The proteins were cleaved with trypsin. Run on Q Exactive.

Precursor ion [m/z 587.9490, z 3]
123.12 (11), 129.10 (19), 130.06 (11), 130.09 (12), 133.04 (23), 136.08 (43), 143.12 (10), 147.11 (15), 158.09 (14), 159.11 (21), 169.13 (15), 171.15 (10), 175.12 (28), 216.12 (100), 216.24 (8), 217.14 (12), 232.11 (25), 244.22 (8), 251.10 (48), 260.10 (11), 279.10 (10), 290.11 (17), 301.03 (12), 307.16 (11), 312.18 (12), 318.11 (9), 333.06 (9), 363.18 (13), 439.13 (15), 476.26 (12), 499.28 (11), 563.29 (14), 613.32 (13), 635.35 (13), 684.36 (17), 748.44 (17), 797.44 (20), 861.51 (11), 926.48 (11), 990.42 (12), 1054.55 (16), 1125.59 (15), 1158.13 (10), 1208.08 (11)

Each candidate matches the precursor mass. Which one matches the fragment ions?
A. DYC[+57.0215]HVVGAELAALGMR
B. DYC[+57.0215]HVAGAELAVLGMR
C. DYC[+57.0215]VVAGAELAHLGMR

It is C, DYC[+57.0215]VVAGAELAHLGMR. The number of matched b and y ions is 5 for A, 5 for B and 13 for C.

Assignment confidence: 0.99
Annotation: 133.04: imm. C(cam), 136.08: imm. Y, 158.09: y1-NH3, 175.12: y1, 251.10: a2, 279.10: b2, 307.16: y5^2+, 363.18: y3, 439.13: b3, 476.26: y4, 563.29: y11^2+, 613.32: y5, 684.36: y6, 797.44: y7, 926.48: y8, 1054.55: y10, 1125.59: y11